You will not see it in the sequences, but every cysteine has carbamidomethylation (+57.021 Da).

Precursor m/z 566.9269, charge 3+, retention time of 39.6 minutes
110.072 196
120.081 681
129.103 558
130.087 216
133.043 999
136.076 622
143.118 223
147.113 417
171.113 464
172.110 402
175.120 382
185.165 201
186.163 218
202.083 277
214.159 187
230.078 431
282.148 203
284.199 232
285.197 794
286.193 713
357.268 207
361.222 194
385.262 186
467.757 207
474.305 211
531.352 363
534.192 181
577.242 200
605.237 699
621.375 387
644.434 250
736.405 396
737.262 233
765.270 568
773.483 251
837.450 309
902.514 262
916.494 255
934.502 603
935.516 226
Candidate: no reliable match
Observed mass: 1697.759 Da

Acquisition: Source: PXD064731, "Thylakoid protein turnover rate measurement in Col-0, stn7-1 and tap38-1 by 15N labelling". The sample is from Arabidopsis thaliana. Experimental condition: strain: Col-0; genotype: wild type; treatment: 15N metabolic labelling. The digesting enzyme was trypsin. Acquired on Orbitrap Exploris 240 with HCD.